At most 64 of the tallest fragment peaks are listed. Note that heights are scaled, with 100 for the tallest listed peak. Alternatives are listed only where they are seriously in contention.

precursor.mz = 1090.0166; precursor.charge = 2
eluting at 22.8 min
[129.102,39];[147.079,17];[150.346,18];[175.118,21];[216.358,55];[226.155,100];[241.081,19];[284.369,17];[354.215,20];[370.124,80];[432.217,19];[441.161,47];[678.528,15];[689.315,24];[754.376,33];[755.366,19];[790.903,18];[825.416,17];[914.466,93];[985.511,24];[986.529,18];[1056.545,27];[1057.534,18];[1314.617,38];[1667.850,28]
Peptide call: [Gln->pyro-Glu]-QEEAAPKQEEAAPKQEQER (99%)
Modifications: cyclisation to pyroglutamate on the N-terminus | Formula: C90H143N27O36 | Error: -0.1 ppm | Intensity explained: 68% | Cleavages seen: 11 of 18 | Neutral mass: 2178.019 Da | Order not shown by the fragments: Q1-E2, P6-Q8, P13-K14, Q15-E16, Q17-E18
Peak annotations:
[129.102,39] "?";[147.079,17] "?";[150.346,18] "?";[175.118,21] "y_1";[216.358,55] "?";[226.155,100] "internal PK";[241.081,19] "b_2";[284.369,17] "?";[354.215,20] "internal PKQ";[370.124,80] "b_3";[432.217,19] "y_3";[441.161,47] "b_4";[678.528,15] "?";[689.315,24] "y_5";[754.376,33] "?";[755.366,19] "?";[790.903,18] "?";[825.416,17] "y_14-H2O++";[914.466,93] "y_7";[985.511,24] "y_8";[986.529,18] "?";[1056.545,27] "y_9";[1057.534,18] "?";[1314.617,38] "y_11";[1667.850,28] "y_14"

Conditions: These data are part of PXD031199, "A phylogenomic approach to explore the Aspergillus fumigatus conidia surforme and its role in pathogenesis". Cleaved with trypsin. Instrument of acquisition: Q Exactive HF.